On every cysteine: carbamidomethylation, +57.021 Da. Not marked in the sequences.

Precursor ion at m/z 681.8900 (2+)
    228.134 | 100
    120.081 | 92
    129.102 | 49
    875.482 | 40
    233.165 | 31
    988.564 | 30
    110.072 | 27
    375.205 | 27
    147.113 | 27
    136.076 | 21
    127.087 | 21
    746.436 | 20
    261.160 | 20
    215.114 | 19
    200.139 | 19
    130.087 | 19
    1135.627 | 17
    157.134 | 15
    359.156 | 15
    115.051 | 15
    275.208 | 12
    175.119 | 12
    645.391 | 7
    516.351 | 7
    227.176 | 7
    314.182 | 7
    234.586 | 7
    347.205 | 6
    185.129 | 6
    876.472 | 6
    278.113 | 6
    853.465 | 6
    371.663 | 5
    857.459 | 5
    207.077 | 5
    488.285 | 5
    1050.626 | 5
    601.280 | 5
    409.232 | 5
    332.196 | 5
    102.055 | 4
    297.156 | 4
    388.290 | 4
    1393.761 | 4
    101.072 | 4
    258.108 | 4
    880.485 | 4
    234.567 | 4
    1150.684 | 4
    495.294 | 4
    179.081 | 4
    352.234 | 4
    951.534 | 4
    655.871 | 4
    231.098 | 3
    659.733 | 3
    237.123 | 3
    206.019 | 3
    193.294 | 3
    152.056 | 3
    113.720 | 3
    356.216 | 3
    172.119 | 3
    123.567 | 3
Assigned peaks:
  147.113 y(1)
  275.208 y(2)
  388.290 y(3)
  516.351 y(4)
  645.391 y(5)
  746.436 y(6)
  875.482 y(7)
  988.564 y(8)
  1135.627 y(9)
  115.051 b(1)
  228.134 b(2)
  375.205 b(3)
  488.285 b(4)
  129.102 y(1)-H2O
  130.087 y(1)-NH3
  857.459 y(7)-H2O
  200.139 a(2)
  347.205 a(3)
  231.098 ET internal
  233.165 LF-CO internal
  258.108 EQ internal
  261.160 LF internal
  359.156 TEQ internal
  101.072 immonium Q
  102.055 immonium E
  120.081 immonium F
Potential peptides:
  [Carbamyl]-ALFLETEQLKK (90%)
Modifications: carbamylation on the N-terminus
Molecular formula: C62H103N15O19
Theoretical neutral mass: 1361.7555 Da
Precursor error: +7.3 ppm
Intensity explained: 70%
Bonds covered: 10 of 10
Residues the ladder does not order: none

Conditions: Sample source (organism): Homo sapiens. Experimental condition: material: lung tissue; clinical group: adjacent non-tumor lung; method: label-free LC-MS/MS, Q Exactive, basic reversed-phase fractionation; fraction: bRPLC fraction 06. The protease used was trypsin. Peptide fragmentation: HCD.